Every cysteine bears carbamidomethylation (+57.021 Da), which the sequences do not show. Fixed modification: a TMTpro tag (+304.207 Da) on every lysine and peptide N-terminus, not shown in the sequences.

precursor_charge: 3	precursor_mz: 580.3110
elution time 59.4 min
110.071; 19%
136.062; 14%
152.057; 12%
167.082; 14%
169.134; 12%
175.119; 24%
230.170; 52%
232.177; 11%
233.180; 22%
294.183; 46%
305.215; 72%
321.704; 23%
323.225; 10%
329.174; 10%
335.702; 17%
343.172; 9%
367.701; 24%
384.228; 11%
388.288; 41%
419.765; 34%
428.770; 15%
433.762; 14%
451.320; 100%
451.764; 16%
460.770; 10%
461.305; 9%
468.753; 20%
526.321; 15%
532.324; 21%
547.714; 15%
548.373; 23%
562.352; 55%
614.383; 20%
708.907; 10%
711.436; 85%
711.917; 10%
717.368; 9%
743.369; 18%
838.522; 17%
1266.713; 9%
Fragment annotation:
y1	451.320
y2	614.383
y3	711.436
b3++	343.172
b3-H3PO4++	294.183
b4-H3PO4++	367.701
whole tag	305.215
Assignment: RGS[+79.9663]M[+15.9949]PVPYK (confident)
Calculated mass: 1737.9134 Da
Precursor error: -1.3 ppm
Share of listed intensity explained: 37%
Bonds covered: 4 of 8
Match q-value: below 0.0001
From protein: GTP-binding protein REM 2 (REM2, Q8IYK8)
Protein's organism: Homo sapiens
Observed mass: 1737.911 Da
Order taken from the database: R1-S3, M4-V6

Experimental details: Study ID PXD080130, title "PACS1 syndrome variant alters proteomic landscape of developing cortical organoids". Sample source (organism): Homo sapiens. The sample: material: cortical organoids. The protein sample was treated with trypsin for digestion. Instrument = Orbitrap Fusion Lumos; fragmentation = HCD.